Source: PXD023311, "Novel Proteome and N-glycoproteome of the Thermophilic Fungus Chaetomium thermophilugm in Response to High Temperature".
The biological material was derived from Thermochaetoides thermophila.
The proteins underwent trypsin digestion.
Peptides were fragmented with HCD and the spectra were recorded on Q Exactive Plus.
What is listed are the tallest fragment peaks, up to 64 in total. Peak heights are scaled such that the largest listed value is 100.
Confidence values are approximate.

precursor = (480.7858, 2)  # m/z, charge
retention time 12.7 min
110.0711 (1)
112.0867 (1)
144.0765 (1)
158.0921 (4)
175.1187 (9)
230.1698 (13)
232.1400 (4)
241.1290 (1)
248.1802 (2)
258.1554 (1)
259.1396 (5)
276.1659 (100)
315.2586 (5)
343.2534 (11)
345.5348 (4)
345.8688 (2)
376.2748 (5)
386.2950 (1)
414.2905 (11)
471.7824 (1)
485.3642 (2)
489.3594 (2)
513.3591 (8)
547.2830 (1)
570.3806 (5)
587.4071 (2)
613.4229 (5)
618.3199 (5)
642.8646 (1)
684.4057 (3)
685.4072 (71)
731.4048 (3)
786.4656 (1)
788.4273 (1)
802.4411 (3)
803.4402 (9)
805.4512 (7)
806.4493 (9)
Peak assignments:
mz,ion
276.17,y2
685.41,b5
230.17,tag ion
414.29,b2
343.25,b1
175.12,y1
513.36,b3
618.32,y6
570.38,b4
259.14,y2-NH3
315.26,a1
158.09,y1-NH3
485.36,a3
547.28,y5
471.78,p-H2O++
386.30,a2
112.09,immonium R-NH3
258.16,y2-H2O
Ranking:
1. (tmt)-LAVGDTR (almost certain, 99%)
Modifications: a TMT 6/10/11-plex tag on the N-terminus; Formula: C38[13C]4H74N11[15N]O13; Theoretical neutral mass: 959.5603 Da; Share of listed intensity explained: 80%; Bonds covered: 6 of 6; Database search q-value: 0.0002; From protein: vesicle-fusing ATPase (CTHT_0018520, G0S2U5); Protein's organism: Chaetomium thermophilum